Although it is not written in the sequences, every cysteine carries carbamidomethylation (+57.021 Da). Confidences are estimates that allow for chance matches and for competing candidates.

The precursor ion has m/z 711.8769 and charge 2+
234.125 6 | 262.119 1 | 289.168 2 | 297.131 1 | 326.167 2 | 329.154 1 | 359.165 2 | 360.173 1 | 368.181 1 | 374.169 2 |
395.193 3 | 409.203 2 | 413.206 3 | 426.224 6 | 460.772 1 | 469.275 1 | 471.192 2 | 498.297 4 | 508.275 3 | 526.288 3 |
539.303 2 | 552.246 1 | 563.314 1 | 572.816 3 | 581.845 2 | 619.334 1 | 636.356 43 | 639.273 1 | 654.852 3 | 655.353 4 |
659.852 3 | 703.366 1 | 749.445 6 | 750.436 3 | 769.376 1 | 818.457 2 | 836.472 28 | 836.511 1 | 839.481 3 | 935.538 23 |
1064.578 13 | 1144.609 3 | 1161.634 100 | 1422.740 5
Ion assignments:
y(4): 426.22
y(5): 539.30
y(6): 636.36
y(7): 749.45
y(8): 836.47
y(9): 935.54
y(10): 1064.58
y(11): 1161.63
y(12) 2+: 654.85
b(2): 262.12
b(3): 359.17
y(6)-NH3: 619.33
y(8)-H2O: 818.46
y(11)-NH3: 1144.61
y(11)-NH3 2+: 572.82
b(4)-NH3: 471.19
b(7)-H2O: 769.38
a(2): 234.13
precursor-NH3 2+: 703.37
precursor: 1422.74
internal FPE: 374.17
internal PEVSL: 526.29
y(12) 2+ iso1: 655.35
Potential peptides: {"NFPEVSLPLHGGR": "99%"}
Chemical formula: C64H99N19O18 | Calculated mass: 1421.7415 Da | Error: -1.6 ppm | Intensity explained: 86% | Measured neutral mass: 1421.739 Da | Specificity: one end was not made by the enzyme | Order not shown by the fragments: H10-R13

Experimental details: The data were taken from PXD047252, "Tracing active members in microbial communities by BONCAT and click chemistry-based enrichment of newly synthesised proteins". Organisms in this study: Saccharomyces cerevisiae and Escherichia coli str. K-12 substr. W3110. The sample: extract: newly synthesised protein eluate (amino acid-blocked streptavidin beads). The protein sample was treated with trypsin for digestion. Spectra were acquired on Bruker Daltonics timsTOF series.